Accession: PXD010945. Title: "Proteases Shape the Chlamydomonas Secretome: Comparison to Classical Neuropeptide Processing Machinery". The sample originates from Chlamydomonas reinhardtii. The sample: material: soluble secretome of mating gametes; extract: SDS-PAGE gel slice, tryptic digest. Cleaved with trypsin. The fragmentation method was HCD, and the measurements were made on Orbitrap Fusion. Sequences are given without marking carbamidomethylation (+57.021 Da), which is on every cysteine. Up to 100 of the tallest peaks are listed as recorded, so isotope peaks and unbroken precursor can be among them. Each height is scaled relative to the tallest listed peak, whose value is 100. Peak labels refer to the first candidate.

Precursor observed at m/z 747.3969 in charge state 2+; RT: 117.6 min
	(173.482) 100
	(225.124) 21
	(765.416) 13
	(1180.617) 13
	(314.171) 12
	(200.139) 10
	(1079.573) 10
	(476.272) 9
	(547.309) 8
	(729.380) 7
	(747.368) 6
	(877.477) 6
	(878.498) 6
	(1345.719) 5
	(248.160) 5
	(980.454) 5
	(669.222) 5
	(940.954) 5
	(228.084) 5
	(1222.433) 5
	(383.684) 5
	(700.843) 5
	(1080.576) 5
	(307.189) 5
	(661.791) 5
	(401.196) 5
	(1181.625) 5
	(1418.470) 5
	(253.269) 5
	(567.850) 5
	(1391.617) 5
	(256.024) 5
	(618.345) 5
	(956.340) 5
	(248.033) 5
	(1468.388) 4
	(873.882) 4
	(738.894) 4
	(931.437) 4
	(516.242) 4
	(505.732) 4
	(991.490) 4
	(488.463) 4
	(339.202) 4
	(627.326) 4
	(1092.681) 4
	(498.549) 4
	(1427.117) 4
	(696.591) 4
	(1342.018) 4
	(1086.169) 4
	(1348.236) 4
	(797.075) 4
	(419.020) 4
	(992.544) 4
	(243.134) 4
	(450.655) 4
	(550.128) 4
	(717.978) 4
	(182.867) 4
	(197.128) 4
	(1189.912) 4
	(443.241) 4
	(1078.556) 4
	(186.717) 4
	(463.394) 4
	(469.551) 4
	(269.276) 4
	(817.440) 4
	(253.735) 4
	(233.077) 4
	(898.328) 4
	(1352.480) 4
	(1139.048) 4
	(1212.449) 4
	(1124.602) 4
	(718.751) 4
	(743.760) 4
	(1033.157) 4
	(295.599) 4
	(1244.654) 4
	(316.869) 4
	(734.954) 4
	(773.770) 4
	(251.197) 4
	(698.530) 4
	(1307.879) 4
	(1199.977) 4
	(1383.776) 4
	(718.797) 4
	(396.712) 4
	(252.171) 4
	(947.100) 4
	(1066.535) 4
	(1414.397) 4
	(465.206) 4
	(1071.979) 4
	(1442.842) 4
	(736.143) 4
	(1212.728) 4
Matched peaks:
- 225.12: b_2-H2O
- 765.42: y_7
- 1180.62: y_11
- 314.17: b_3
- 1079.57: y_10
- 476.27: y_4
- 547.31: y_5
- 729.38: b_7
- 878.50: y_8
- 248.16: y_2
- 1080.58: y_10 M+1
- 1181.63: y_11 M+1
- 618.35: y_6
- 992.54: y_9
- 243.13: b_2
Putative peptide: [Acetyl]-SLATSNIFAALDTK
Chance of being right: 0.99
Calculated monoisotopic mass: 1492.7773 Da
Precursor error: +1.3 ppm
Bonds covered: 10 of 13
From protein: Uncharacterized protein (CHLRE_12g507150v5, A0A2K3D2W6)
Protein positions: 2-15
Neutral mass: 1492.779 Da
Residues whose order the peaks leave open: S1-L2, L11-D12, T13-K14